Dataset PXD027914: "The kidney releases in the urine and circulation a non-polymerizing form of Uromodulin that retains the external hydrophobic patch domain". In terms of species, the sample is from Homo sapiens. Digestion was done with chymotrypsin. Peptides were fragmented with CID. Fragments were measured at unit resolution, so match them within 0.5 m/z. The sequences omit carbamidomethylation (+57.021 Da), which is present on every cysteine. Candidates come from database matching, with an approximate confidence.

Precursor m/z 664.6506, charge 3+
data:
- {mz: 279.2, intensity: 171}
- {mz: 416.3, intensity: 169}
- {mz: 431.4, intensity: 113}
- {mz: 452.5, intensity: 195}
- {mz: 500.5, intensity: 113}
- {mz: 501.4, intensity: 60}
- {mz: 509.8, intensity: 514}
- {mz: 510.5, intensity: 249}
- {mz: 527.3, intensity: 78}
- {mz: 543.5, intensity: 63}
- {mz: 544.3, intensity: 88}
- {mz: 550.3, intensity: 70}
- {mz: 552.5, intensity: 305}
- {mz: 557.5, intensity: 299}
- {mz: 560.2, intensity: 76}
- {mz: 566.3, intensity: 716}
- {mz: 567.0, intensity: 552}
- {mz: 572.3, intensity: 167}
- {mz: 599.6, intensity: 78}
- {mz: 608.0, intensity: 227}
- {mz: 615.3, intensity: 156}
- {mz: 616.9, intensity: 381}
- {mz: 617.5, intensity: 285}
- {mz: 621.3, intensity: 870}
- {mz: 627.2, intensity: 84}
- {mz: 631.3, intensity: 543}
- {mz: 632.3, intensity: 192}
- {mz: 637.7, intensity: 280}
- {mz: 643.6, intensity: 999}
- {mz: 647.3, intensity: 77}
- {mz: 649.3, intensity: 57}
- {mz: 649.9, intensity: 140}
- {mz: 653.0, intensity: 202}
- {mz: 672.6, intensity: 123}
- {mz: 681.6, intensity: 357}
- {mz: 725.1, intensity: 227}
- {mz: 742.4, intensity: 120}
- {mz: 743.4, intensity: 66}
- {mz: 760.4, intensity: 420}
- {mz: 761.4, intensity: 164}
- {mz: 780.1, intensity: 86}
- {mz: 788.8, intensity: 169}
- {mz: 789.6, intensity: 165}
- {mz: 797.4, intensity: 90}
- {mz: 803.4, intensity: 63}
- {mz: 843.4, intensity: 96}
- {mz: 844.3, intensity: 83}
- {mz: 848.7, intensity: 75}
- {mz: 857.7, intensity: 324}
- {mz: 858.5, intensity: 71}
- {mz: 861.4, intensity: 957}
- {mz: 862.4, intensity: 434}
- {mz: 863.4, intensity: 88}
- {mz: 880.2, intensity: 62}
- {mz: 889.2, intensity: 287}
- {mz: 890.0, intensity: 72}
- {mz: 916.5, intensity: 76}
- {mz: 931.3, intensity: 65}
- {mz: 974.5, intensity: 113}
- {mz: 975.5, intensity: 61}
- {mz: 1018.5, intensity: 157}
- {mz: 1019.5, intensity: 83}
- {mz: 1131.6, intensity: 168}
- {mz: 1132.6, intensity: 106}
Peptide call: SKTRVSEDN(+0.98)ITESQHM(+15.99)L (prob. 65%); alternatively something else (prob. 35%)
Marked peaks: 279.2: y2 | 416.3: y3 | 431.4: y7^2 | 452.5: b8^2 | 509.8: b9^2 | 527.3: y4-17 | 544.3: y4 | 557.5: b10-18^2 | 566.3: b10^2 | 572.3: b5 or b15^3 | 608.0: b11-18^2 | 616.9: b11^2 | 621.3: b16^3 | 631.3: y5 | 632.3: y5+i | 672.6: b12-18^2 | 681.6: b12^2 | 725.1: b13^2 | 742.4: y6-18 | 760.4: y6 | 761.4: y6+i | 780.1: b14-18^2 | 843.4: y7-18 | 857.7: b15^2 | 861.4: y7 | 862.4: y7+i | 880.2: y15-18^2 | 889.2: y15^2 | 931.3: b16^2 | 974.5: y8 | 975.5: y8+i | 1018.5: b9 | 1019.5: b9+i | 1131.6: b10 | 1132.6: b10+i